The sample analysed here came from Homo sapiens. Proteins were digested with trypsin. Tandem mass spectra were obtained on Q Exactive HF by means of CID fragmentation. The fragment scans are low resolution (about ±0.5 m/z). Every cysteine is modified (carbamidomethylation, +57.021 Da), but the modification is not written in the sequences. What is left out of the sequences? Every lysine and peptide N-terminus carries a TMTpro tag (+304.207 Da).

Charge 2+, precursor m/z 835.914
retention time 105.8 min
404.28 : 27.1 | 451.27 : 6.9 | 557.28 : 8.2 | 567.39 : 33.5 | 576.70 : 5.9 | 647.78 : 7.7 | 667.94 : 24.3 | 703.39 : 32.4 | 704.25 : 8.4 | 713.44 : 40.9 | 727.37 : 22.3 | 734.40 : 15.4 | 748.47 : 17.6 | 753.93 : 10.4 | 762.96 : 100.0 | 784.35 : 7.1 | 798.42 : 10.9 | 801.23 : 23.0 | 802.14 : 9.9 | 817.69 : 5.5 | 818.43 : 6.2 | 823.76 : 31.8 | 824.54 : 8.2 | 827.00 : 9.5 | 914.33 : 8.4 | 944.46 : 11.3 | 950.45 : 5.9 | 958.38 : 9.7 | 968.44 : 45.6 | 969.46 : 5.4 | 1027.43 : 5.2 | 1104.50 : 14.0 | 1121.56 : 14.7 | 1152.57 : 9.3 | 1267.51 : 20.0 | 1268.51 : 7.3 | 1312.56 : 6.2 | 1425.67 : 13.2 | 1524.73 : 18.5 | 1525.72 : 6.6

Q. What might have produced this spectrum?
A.
* VYCGPSPSCLVQ | 0.99

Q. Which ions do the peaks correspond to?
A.
mz,ion
404.28,b1
567.39,b2
703.39,y6
704.25,y6 isotope
727.37,b3
784.35,b4
827.00,prec-H2O++
944.46,y9
950.45,b6-H2O
968.44,b6
969.46,b6 isotope
1104.50,y10
1152.57,b8
1267.51,y11
1268.51,y11 isotope
1312.56,b9
1425.67,b10
1524.73,b11
1525.72,b11 isotope

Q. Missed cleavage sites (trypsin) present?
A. Missed sites: 0.

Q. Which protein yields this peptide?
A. Host cell factor 1 (HCFC1, P51610), residues 1951 to 1962.